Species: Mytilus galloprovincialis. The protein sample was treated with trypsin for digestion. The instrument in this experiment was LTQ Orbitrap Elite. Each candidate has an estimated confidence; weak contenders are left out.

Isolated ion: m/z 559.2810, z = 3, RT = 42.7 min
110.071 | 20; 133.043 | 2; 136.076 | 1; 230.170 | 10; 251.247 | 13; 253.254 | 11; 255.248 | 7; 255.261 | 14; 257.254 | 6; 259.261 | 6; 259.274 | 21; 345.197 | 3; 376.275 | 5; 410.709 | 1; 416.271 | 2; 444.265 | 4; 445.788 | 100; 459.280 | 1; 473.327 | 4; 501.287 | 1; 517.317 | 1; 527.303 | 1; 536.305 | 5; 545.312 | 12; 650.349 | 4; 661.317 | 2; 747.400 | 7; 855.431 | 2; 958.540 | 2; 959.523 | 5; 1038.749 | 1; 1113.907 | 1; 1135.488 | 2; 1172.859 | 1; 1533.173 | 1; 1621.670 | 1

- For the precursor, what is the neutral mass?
  1674.821 Da, found by subtracting 1.00728 from the m/z and multiplying the difference by 3.

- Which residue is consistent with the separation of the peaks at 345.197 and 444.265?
  Taking the difference yields 99.068, in agreement with valine (V), residue mass 99.068.

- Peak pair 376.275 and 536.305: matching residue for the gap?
  gap=160.030; residue=cysteine (C) with carbamidomethylation; residue mass=160.031

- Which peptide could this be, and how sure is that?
  1) [TMT6plex]-DVTHSC[Carbamidomethyl]PNC[Carbamidomethyl]K[TMT6plex] (firm)

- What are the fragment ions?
  Imm-H = 110.071, Imm-C(cam) = 133.043, intact tag = 230.170, b1+ = 345.197, y1+ = 376.275, a2+ = 416.271, b2+ = 444.265, a3+ = 517.317, b3-H2O+ = 527.303, y2+ = 536.305, b3+ = 545.312, y3+ = 650.349, y4+ = 747.400

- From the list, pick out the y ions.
  y1, y2, y3 and y4.

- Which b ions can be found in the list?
  b1, b2 and b3.

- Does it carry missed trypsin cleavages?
  Missed sites: 0.